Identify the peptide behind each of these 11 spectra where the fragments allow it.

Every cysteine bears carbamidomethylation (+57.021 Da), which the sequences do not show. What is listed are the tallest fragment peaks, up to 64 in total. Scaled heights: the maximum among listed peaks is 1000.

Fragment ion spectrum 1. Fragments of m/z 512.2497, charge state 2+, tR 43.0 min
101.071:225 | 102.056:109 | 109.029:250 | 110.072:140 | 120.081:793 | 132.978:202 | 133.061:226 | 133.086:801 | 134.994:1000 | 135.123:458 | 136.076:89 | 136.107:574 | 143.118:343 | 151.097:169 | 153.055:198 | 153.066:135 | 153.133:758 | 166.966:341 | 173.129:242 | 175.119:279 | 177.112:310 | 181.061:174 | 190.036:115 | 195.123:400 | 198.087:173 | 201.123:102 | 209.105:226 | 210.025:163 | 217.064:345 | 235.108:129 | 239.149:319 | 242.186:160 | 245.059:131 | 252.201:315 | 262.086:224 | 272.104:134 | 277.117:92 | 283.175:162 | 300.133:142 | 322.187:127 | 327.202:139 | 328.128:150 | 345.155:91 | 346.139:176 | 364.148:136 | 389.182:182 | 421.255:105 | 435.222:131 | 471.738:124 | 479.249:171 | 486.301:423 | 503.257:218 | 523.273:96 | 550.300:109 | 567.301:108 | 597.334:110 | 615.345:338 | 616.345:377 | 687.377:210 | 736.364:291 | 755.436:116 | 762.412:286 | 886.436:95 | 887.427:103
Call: M[+15.9949]NFESFVK[+6.0201]
Confidence in the match: confident
Assigned peaks:
mz,ion
102.06,E immonium
120.08,F immonium
135.12,y1-H2O
136.11,y1-NH3
153.13,y1
198.09,b2-CH4SO
245.06,b2-NH3
252.20,y2
262.09,b2
345.16,b3-CH4SO
346.14,FES-H2O internal
364.15,FES internal
486.30,y4
597.33,y5-H2O
615.35,y5
762.41,y6

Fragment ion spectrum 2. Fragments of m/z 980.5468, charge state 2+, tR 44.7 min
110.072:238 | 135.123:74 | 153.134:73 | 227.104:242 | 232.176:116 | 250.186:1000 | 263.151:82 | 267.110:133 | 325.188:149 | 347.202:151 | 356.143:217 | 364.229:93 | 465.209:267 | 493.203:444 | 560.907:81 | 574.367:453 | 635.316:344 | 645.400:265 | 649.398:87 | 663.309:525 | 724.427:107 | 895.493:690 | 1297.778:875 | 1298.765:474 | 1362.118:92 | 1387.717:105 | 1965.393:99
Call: VAPEEHPVLLTEAPLNPK[+6.0201]
Confidence in the match: probable
Assigned peaks:
mz,ion
110.07,H immonium
135.12,y1-H2O
153.13,y1
227.10,PE internal
232.18,y2-H2O
250.19,y2
267.11,EH internal
325.19,PLN internal
347.20,y3-NH3
356.14,PEE internal
364.23,y3
493.20,PEEH internal
574.37,y5
635.32,a6
645.40,y6
649.40,y12^2
663.31,b6
895.49,y16^2
1297.78,y12

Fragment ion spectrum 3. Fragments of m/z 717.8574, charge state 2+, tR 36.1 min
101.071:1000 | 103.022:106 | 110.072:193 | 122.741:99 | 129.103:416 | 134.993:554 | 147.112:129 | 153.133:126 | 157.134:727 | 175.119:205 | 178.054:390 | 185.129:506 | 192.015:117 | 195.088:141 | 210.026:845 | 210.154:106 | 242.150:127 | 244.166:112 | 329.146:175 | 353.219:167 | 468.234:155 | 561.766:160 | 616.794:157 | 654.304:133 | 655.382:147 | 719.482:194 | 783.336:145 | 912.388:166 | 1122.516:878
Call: ALQPLEEGEGEEK[+6.0201]
Confidence in the match: confident
Assigned peaks:
mz,ion
101.07,Q immonium
153.13,y1
157.13,a2
185.13,b2
468.23,y4
561.77,y10^2
616.79,y11-H2O^2
654.30,y6
912.39,y8
1122.52,y10

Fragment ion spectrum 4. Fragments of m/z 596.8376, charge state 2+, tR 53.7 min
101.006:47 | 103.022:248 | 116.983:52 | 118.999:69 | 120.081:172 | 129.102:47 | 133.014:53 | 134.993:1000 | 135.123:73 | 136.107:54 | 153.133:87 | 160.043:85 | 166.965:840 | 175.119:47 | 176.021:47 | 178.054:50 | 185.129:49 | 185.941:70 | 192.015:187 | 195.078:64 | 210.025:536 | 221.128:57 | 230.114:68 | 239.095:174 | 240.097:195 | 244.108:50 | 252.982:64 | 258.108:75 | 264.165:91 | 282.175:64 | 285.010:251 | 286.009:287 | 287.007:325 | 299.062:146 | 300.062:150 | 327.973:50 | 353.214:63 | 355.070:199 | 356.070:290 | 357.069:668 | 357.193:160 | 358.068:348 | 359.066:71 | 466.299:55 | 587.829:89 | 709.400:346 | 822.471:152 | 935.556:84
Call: QELLGWLAEK[+6.0201]
Confidence in the match: confident
Assigned peaks:
mz,ion
135.12,y1-H2O
136.11,y1-NH3
153.13,y1
230.11,a2
240.10,b2-H2O
258.11,b2
264.17,y2-H2O
282.18,y2
353.21,y3
466.30,y4
587.83,parent-H2O^2
709.40,y6
822.47,y7
935.56,y8

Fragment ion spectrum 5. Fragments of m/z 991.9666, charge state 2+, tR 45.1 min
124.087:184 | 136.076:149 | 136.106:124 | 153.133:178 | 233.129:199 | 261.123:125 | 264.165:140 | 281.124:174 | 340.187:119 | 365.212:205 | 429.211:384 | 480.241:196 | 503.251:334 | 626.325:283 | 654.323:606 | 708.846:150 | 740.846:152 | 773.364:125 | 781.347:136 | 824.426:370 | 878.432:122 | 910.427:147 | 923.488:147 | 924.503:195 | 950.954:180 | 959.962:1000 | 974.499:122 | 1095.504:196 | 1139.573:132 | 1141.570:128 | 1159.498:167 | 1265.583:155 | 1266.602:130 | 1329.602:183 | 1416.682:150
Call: YPIEHGIITNWDDM[+15.9949]EK[+6.0201]
Confidence in the match: likely
Assigned peaks:
mz,ion
136.08,Y immonium
136.11,y1-NH3
153.13,y1
233.13,a2
261.12,b2
264.17,y2-H2O
340.19,PIE internal
365.21,y3-CH4SO
429.21,y3
480.24,y4-CH4SO
503.25,b4
654.32,b11-NH3^2
708.85,y12-CH4SO^2
740.85,y12^2
781.35,y6-CH4SO
878.43,y15-CH4SO^2
910.43,y15^2
959.96,parent-CH4SO^2
1416.68,y12-CH4SO

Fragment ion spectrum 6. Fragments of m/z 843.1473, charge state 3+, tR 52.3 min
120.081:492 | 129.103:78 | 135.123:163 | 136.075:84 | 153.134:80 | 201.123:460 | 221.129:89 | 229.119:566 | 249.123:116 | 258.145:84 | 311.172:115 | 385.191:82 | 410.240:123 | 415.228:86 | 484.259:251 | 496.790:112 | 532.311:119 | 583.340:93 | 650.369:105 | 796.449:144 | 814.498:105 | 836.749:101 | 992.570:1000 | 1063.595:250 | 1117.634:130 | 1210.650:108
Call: VETGVLK[+6.0201]PGMVVTFAPVNVTTEVK[+6.0201]
Confidence in the match: probable
Assigned peaks:
mz,ion
120.08,F immonium
135.12,y1-H2O
153.13,y1
201.12,a2
221.13,TF-CO internal
229.12,b2
249.12,TF internal
258.15,TGV internal
311.17,PVN internal
385.19,PGMV internal
410.24,PVNV internal
484.26,PGMVV internal
496.79,y9^2
532.31,y10^2
583.34,y5
650.37,b13-H2O^2
796.45,y7
992.57,y9
1063.60,y10
1117.63,b11

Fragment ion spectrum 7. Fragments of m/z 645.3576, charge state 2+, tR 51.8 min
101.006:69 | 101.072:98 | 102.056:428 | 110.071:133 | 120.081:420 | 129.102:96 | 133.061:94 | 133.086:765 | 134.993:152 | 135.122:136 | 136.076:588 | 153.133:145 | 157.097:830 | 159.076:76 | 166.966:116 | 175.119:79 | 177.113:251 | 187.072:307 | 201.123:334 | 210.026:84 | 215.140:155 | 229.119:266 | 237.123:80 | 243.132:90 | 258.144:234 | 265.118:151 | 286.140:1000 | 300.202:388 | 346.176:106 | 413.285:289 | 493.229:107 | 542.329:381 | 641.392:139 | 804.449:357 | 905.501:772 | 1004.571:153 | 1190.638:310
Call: VGEVTYVELFK[+6.0201]
Confidence in the match: confident
Assigned peaks:
mz,ion
102.06,E immonium
120.08,F immonium
129.10,a2
135.12,y1-H2O
136.08,Y immonium
153.13,y1
157.10,b2
159.08,GE-CO internal
187.07,GE internal
201.12,VT internal
215.14,EL-CO internal
229.12,EV internal
237.12,TY-CO internal
243.13,EL internal
258.14,a3
265.12,TY internal
286.14,b3
300.20,y2
413.29,y3
493.23,EVTY internal
542.33,y4
641.39,y5
905.50,y7
1004.57,y8
1190.64,y10

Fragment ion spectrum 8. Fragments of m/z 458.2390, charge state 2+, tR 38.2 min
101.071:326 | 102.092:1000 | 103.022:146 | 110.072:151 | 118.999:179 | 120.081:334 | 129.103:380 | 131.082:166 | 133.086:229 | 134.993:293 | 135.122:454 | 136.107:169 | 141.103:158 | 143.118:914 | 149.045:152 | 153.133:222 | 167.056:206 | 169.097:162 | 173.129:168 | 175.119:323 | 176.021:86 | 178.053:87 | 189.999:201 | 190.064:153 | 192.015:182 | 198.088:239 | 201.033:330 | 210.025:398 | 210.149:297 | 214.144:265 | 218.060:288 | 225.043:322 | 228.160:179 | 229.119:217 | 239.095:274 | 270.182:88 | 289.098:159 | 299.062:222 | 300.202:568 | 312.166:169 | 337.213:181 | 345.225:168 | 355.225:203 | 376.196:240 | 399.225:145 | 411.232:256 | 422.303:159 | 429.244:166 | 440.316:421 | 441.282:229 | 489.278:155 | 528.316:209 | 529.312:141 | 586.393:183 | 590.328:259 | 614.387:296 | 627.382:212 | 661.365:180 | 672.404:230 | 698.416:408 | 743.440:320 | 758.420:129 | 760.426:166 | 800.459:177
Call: GCAVVEFK[+6.0201]
Confidence in the match: confident
Assigned peaks:
mz,ion
120.08,F immonium
135.12,y1-H2O
136.11,y1-NH3
153.13,y1
190.06,a2
218.06,b2
289.10,b3
300.20,y2
411.23,y3-H2O
429.24,y3
528.32,y4
627.38,y5
698.42,y6

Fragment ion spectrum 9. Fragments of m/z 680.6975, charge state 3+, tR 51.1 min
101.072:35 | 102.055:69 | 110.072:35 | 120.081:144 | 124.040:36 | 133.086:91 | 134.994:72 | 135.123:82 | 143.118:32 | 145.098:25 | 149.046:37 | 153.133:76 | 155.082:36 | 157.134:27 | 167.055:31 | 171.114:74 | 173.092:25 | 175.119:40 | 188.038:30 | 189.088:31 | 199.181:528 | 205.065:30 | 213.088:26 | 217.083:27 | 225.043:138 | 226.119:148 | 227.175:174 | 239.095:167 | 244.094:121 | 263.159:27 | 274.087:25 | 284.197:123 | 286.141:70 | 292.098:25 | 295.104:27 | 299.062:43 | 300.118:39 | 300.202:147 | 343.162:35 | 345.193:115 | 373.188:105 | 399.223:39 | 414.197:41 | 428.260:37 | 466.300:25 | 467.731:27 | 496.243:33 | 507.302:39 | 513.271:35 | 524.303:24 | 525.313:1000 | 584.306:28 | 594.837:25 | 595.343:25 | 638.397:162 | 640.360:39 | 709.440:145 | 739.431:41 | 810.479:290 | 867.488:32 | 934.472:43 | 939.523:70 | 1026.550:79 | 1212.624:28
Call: IIGLDQVAGM[+15.9949]SETALPGAFK[+6.0201]
Confidence in the match: confident
Assigned peaks:
mz,ion
101.07,Q immonium
102.06,E immonium
120.08,F immonium
135.12,y1-H2O
143.12,IG-CO internal
145.10,TA-CO internal
153.13,y1
155.08,PG internal
171.11,IG internal
173.09,TA internal
189.09,SE-CO internal
199.18,a2
205.07,GM[+15.9949] internal
217.08,SE internal
226.12,PGA internal
227.18,b2
244.09,DQ internal
263.16,y5^2
274.09,GM[+15.9949]S-H2O internal
284.20,b3
286.14,GLD internal
292.10,GM[+15.9949]S internal
300.20,y2
343.16,DQV internal
373.19,PGAF internal
399.22,IGLD internal
414.20,GLDQ internal
428.26,y4
525.31,y5
638.40,y6
640.36,b6
709.44,y7
739.43,b7
810.48,b8
867.49,b9
939.52,y9
1026.55,y10

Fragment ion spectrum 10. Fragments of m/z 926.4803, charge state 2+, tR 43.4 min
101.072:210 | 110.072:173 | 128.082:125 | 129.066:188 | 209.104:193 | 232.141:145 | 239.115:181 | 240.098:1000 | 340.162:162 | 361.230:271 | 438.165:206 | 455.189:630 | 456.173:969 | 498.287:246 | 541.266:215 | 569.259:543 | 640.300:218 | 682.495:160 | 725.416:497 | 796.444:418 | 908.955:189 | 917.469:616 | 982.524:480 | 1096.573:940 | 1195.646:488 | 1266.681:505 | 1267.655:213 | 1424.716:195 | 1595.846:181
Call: QQTDIAVNWAGGLHHAK[+6.0201]
Confidence in the match: confident
Assigned peaks:
mz,ion
101.07,a1
110.07,H immonium
129.07,AG internal
209.10,HA internal
239.12,b2-H2O
240.10,b2-NH3
340.16,b3-H2O
361.23,y3
455.19,b4-H2O
456.17,b4-NH3
498.29,y4
569.26,b5-NH3
640.30,b6-NH3
725.42,y7
796.44,y8
917.47,parent-H2O^2
982.52,y9
1096.57,y10
1195.65,y11
1266.68,y12
1595.85,y15

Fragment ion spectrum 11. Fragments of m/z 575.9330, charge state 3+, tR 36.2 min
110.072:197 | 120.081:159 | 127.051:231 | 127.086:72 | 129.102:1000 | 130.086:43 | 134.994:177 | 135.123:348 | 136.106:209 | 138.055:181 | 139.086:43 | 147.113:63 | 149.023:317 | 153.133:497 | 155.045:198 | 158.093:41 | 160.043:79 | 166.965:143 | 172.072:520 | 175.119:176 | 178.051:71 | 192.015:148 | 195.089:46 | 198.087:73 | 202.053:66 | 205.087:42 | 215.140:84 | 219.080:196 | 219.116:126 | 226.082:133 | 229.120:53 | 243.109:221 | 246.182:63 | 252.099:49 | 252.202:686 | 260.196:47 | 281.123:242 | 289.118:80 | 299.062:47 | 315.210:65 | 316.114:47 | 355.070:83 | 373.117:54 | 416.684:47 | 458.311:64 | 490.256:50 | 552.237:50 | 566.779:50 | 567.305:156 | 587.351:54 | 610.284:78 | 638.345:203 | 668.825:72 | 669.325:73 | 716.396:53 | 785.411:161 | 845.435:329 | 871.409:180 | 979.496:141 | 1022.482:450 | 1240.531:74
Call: GNAM[+15.9949]VEEGHFAAEDVK[+6.0201]
Confidence in the match: confident
Assigned peaks:
mz,ion
110.07,H immonium
120.08,F immonium
135.12,y1-H2O
136.11,y1-NH3
153.13,y1
155.05,b2-NH3
172.07,b2
226.08,b3-NH3
243.11,b3
252.20,y2
316.11,EEG internal
373.12,b4-NH3
490.26,y9^2
567.31,y5
610.28,y11-H2O^2
638.35,y6
668.83,y12^2
669.33,y12^2 13C
785.41,y7
979.50,y9

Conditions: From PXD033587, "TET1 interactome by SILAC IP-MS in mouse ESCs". The sample was obtained from Mus musculus. The study asks whether TET1 has catalytic activity-independent functions at bivalent genes in mouse embryonic stem cells by mapping its protein interactome. FLAG-tagged TET1 immunoprecipitates were compared with empty-vector immunoprecipitates by SILAC, in two label-swapped biological replicates. Recorded for this sample: material: embryonic stem cells; silac mix: Tet1 FLAG IP (light) vs empty vector IP (heavy). The digest was prepared with trypsin. These are HCD spectra acquired on LTQ Orbitrap Velos.